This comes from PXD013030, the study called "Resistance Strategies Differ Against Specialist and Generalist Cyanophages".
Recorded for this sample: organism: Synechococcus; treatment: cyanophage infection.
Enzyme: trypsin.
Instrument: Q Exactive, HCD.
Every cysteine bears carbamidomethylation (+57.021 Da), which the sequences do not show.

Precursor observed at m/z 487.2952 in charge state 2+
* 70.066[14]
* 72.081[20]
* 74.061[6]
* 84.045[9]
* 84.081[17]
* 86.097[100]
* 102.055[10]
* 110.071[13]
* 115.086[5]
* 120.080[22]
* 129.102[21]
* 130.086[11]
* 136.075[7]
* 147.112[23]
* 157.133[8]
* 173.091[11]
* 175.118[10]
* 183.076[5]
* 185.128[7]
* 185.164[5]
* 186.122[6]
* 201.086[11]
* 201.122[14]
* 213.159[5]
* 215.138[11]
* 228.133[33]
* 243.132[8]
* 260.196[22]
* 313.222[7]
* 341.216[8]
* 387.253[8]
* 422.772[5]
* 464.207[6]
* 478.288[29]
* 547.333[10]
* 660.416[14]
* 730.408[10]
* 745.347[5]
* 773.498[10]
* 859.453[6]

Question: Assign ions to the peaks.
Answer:
  147.112 y1
  547.333 y4
  660.416 y5
  773.498 y6
  387.253 y6^2+
  422.772 y7^2+
  201.086 b2
  129.102 y1-H2O
  130.086 y1-NH3
  183.076 b2-H2O
  102.055 a1
  173.091 a2
  478.288 parent-H2O^2+
  157.133 int AI-CO
  185.128 int AI
  70.066 immonium P
  84.045 immonium E-H2O
  84.081 immonium K-NH3
  86.097 immonium L/I
  120.080 immonium F

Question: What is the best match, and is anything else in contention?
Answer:
- EAIIRPFK [secure]

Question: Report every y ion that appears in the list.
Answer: y1, y4, y5, y6 and y7.

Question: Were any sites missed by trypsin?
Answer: Count: 0.

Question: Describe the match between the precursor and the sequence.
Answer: The mass error is +0.2 ppm, as the calculated m/z is 487.2951.